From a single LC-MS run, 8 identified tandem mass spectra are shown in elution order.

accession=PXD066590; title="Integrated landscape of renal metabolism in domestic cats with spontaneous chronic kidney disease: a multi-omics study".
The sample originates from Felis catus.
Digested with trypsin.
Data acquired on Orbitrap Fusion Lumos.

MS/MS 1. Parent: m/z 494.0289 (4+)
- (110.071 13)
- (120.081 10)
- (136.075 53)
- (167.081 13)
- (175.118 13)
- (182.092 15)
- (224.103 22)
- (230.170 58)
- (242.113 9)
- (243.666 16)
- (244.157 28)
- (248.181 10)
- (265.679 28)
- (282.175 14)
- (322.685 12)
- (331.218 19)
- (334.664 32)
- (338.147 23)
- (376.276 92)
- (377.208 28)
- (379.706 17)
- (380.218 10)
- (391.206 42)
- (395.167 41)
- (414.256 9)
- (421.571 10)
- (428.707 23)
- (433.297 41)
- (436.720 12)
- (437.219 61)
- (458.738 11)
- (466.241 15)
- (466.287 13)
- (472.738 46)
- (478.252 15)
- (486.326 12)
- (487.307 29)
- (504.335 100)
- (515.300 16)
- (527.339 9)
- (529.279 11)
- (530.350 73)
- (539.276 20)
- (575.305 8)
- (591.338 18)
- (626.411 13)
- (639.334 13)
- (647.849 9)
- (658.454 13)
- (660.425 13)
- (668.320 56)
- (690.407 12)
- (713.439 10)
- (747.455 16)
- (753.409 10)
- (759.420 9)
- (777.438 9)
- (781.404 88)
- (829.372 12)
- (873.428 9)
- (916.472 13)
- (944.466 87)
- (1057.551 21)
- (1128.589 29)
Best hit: [+229.1629]-HGDEIYIAPSGVQK[+229.1629] selected as M+1
Posterior probability: 0.99
Other candidates: none
Assigned peaks:
504.335 → y2
376.276 → y1
781.404 → b5
944.466 → b6
230.170 → intact tag
668.320 → b4
136.075 → Y immonium
472.738 → b6(2+)
391.206 → b5(2+)
334.664 → b4(2+)
487.307 → y2-NH3
1128.589 → b8
244.157 → y2-NH3(2+)
224.103 → int PSG-H2O
1057.551 → b7
539.276 → b3
747.455 → y5
660.425 → y4
110.071 → H immonium
916.472 → a6
486.326 → y2-H2O
529.279 → b7(2+)
753.409 → a5
242.113 → int PSG

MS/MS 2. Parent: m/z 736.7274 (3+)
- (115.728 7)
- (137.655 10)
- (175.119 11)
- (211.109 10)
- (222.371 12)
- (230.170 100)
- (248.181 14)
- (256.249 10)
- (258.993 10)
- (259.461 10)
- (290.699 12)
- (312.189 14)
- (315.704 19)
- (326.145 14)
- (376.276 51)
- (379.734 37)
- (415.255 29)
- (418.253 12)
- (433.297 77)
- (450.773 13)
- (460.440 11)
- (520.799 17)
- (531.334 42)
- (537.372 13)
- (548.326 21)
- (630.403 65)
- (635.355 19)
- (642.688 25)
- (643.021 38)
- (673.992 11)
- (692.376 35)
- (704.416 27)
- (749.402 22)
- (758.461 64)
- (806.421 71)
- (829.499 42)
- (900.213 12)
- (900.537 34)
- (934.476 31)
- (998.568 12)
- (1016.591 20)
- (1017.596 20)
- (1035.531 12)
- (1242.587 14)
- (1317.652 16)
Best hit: [+229.1629]-TSIVQAATGGGTGAGGGSN[+0.9840]GK[+229.1629] selected as M+1
Posterior probability: 0.90
Other candidates: none
Assigned peaks:
230.170 → intact tag
433.297 → y2
806.421 → y7
630.403 → b4
758.461 → b5
376.276 → y1
531.334 → b3
829.499 → b6
692.376 → y5
900.537 → b7
934.476 → y9
749.402 → y6
548.326 → y3
635.355 → y4
418.253 → b2
1035.531 → y10

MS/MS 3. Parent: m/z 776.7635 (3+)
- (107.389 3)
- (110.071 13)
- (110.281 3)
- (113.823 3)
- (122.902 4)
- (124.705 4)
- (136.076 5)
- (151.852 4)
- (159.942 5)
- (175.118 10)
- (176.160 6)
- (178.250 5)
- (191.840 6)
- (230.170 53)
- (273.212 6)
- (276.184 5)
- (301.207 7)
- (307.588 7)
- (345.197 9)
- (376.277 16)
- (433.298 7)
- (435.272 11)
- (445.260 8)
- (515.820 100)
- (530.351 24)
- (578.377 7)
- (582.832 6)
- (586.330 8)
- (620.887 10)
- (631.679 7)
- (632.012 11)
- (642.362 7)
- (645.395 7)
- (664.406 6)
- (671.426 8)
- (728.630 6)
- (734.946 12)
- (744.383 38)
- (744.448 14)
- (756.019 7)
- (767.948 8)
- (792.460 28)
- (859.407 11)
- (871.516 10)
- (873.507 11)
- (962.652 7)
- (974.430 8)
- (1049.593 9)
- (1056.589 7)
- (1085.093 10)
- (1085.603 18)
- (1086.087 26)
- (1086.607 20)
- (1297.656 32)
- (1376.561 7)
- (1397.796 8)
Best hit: [+229.1629]-AGSLK[+229.1629]DPLLDDHGDFIR selected as M+1
Posterior probability: 0.99
Other candidates: none
Assigned peaks:
515.820 → b6(2+)
230.170 → intact tag
744.383 → y6
1297.656 → y11
792.460 → b11(2+)
110.071 → H immonium
734.946 → b10(2+)
435.272 → y3
859.407 → y7
620.887 → b8(2+)
175.118 → y1
974.430 → y8
445.260 → b3
301.207 → b1
273.212 → a1

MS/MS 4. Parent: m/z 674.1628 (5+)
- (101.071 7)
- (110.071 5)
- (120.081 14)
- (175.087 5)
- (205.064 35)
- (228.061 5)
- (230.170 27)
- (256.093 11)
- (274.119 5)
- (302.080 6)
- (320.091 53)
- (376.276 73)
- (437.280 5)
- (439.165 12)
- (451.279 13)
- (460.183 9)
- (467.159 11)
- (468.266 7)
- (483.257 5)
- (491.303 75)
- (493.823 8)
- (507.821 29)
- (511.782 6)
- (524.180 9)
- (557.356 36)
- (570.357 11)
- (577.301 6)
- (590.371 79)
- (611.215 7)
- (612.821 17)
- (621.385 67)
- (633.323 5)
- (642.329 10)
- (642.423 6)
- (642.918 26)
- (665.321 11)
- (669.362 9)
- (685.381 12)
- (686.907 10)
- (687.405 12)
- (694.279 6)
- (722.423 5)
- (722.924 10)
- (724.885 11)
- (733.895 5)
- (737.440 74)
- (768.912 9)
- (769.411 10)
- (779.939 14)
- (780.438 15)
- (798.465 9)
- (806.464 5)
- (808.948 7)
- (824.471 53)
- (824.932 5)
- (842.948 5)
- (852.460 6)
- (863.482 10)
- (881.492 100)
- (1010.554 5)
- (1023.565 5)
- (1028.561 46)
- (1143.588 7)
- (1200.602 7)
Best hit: [+229.1629]-K[+229.1629]ENALVQMADGSQAQLAMSHLN[+0.9840]GHK[+229.1629]
Posterior probability: 0.98
Other candidates: none
Assigned peaks:
376.276 → y1
621.385 → b7(2+)
557.356 → b6(2+)
507.821 → b5(2+)
230.170 → intact tag
612.821 → y9(2+)
780.438 → b10(2+)+i
779.939 → b10(2+)
451.279 → b4(2+)
685.381 → y4
687.405 → b8(2+)+i
724.885 → y11-NH3(2+)
570.357 → y3
686.907 → b8(2+)
769.411 → y12(2+)+i
669.362 → y10(2+)
798.465 → y5
768.912 → y12(2+)
468.266 → y6(2+)
101.071 → Q immonium
511.782 → y7(2+)
577.301 → y8(2+)
110.071 → H immonium
722.423 → b9(2+)

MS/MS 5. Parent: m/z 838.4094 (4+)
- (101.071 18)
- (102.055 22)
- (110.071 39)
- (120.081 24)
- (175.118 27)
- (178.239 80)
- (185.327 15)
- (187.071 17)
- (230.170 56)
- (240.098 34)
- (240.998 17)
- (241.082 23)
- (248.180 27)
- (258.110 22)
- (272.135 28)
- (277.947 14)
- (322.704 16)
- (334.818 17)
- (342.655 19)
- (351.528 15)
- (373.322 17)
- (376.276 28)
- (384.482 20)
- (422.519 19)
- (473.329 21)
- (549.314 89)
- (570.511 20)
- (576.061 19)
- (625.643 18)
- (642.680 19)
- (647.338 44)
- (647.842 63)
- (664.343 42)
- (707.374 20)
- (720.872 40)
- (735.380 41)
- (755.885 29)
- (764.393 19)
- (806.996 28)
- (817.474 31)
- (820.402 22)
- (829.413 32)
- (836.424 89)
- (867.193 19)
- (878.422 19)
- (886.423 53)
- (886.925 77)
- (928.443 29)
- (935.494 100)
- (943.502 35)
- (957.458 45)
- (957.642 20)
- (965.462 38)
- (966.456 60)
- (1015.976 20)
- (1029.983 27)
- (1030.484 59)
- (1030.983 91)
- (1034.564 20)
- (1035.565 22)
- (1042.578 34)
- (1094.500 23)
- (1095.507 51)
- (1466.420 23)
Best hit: [+229.1629]-HVC[+57.0215]LGFVHNFSEDTGEEQVVTADFINR selected as M+1
Posterior probability: 0.99
Other candidates: none
Assigned peaks:
935.494 → y8
1030.983 → b16(2+)+2i
836.424 → y7
549.314 → y4
886.925 → b13(2+)+i
647.842 → b9(2+)+i
1030.484 → b16(2+)+i
230.170 → intact tag
886.423 → b13(2+)
647.338 → b9(2+)
664.343 → y5
735.380 → y6
720.872 → b10(2+)
110.071 → H immonium
965.462 → b15(2+)
943.502 → b6
1042.578 → b7
240.098 → int EQ-H2O
755.885 → b11-NH3(2+)
928.443 → b14-NH3(2+)
272.135 → y2-NH3
175.118 → y1
1029.983 → b16(2+)
120.081 → F immonium
1094.500 → b17(2+)
820.402 → b12-NH3(2+)
1035.565 → y9+i
102.055 → E immonium
258.110 → int EQ
1034.564 → y9
764.393 → b11(2+)
101.071 → Q immonium
187.071 → int GE

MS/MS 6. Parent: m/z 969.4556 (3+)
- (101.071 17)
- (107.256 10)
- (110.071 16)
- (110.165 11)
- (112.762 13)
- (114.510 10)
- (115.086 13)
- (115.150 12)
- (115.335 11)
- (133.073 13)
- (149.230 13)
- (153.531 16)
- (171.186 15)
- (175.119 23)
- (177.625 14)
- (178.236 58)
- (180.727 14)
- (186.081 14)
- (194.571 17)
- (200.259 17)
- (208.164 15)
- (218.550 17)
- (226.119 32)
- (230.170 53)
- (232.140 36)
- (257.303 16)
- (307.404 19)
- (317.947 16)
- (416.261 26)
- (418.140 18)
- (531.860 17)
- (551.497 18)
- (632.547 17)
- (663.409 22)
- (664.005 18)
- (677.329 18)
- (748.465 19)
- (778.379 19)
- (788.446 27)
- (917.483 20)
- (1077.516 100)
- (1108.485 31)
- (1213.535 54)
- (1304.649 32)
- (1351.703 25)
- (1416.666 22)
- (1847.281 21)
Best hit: [+229.1629]-WTC[+57.0215]TSSSSSPQYNIC[+57.0215]EQMIQIR selected as M+1
Posterior probability: 0.90
Other candidates: none
Assigned peaks:
1077.516 → y8
1213.535 → b9
230.170 → intact tag
1304.649 → y10
1108.485 → b8-H2O
788.446 → y6
416.261 → y3
175.119 → y1
917.483 → y7
778.379 → b4
677.329 → b3
418.140 → int C[+57.0215]EQ
101.071 → Q immonium

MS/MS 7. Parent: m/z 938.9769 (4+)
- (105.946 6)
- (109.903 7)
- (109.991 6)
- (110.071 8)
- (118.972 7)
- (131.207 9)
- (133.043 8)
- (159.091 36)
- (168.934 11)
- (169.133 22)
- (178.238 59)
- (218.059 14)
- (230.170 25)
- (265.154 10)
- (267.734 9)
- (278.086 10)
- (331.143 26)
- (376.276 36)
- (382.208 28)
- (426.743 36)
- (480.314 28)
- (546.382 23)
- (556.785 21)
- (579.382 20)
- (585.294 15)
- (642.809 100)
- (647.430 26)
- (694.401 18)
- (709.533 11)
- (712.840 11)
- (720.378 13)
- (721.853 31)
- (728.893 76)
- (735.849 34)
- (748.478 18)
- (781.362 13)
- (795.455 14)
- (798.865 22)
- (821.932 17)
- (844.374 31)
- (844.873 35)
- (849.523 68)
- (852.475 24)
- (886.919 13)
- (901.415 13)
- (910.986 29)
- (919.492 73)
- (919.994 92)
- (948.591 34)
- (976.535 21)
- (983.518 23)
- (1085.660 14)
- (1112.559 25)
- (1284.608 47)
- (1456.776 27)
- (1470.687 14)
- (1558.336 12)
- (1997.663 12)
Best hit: [+229.1629]-LHVDTGMEGDWC[+57.0215]GLIPVGQPC[+57.0215]NHVTTTGLK[+229.1629] selected as M+2
Posterior probability: 0.98
Other candidates: none
Assigned peaks:
642.809 → b10(2+)
919.994 → y15(2+)+i
728.893 → y11(2+)
919.492 → y15(2+)
849.523 → y6
1284.608 → b10
159.091 → W immonium
376.276 → y1
426.743 → b6(2+)
844.873 → b13(2+)+i
735.849 → b11(2+)
948.591 → y7
844.374 → b13(2+)
910.986 → y15-NH3(2+)
382.208 → int PVGQ
480.314 → b2
1456.776 → y11
331.143 → int C[+57.0215]GL
647.430 → y4
1112.559 → b8
230.170 → intact tag
852.475 → b6
546.382 → y3
983.518 → b7
556.785 → b8(2+)
579.382 → b3
694.401 → b4
748.478 → y5
585.294 → b9(2+)
1085.660 → y8
218.059 → int C[+57.0215]G
1470.687 → b11
795.455 → b5
720.378 → y11-NH3(2+)
133.043 → C(cam) immonium
110.071 → H immonium

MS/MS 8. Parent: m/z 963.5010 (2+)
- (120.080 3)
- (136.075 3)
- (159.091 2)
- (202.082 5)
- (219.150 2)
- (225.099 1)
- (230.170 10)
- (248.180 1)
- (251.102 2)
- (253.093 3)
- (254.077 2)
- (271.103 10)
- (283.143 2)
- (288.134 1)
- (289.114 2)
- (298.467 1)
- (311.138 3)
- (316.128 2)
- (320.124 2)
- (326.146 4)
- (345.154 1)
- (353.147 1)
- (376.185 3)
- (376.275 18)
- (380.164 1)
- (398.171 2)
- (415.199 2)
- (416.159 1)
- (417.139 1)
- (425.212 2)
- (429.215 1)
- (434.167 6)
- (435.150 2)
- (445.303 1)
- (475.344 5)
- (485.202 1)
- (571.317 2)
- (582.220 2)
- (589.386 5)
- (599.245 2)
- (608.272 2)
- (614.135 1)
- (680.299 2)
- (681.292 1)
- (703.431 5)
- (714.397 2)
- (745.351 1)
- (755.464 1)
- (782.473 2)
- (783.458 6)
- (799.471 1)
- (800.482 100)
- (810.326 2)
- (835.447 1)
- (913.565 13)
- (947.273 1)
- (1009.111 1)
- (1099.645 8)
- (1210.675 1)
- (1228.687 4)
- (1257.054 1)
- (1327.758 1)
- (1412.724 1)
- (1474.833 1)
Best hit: NSSYFVEWIPNNVK[+229.1629]
Posterior probability: 0.99
Other candidates: none
Assigned peaks:
800.482 → y5
376.275 → y1
913.565 → y6
271.103 → b3-H2O
230.170 → intact tag
1099.645 → y7
434.167 → b4-H2O
783.458 → y5-NH3
475.344 → y2
202.082 → b2
589.386 → y3
703.431 → y4
326.146 → int PNN
1228.687 → y8
136.075 → Y immonium
311.138 → int YF
120.080 → F immonium
376.185 → int FVE
398.171 → int SYF
582.220 → b5-NH3
425.212 → int PNNV
599.245 → b5
316.128 → int EW
680.299 → b6-H2O
289.114 → b3
283.143 → int YF-CO
159.091 → W immonium
810.326 → b7-NH3
415.199 → int VEW
435.150 → b4-NH3
251.102 → int SY
1210.675 → y8-H2O
1327.758 → y9
1474.833 → y10
288.134 → int EW-CO
681.292 → b6-NH3
485.202 → int SSYF
429.215 → int EWI